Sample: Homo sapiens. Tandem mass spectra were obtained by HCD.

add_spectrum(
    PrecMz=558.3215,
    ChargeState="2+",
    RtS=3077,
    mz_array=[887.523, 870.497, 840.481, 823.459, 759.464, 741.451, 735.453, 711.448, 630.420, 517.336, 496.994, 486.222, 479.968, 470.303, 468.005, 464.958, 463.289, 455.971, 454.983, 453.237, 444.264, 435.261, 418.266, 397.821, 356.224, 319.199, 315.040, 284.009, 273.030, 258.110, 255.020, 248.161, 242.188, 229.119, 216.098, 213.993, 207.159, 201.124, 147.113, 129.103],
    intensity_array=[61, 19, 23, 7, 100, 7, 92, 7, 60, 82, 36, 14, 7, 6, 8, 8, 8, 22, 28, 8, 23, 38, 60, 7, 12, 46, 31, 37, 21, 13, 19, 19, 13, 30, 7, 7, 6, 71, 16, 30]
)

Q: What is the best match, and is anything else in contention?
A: DLQELVVATK 99%

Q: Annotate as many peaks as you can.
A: 129.10: y1-H2O, 147.11: y1, 201.12: a2, 229.12: b2, 248.16: y2, 258.11: int. QE, 319.20: y3, 418.27: y4, 435.26: y8-H2O²⁺, 444.26: y8²⁺, 486.22: b4, 517.34: y5, 630.42: y6, 741.45: y7-H2O, 759.46: y7, 870.50: y8-NH3, 887.52: y8

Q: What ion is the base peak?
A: At m/z 759.464 the ion is y7, which denotes the last 7 residues (ELVVATK), charge 1+.

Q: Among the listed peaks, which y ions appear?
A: y1, y2, y3, y4, y5, y6, y7 and y8.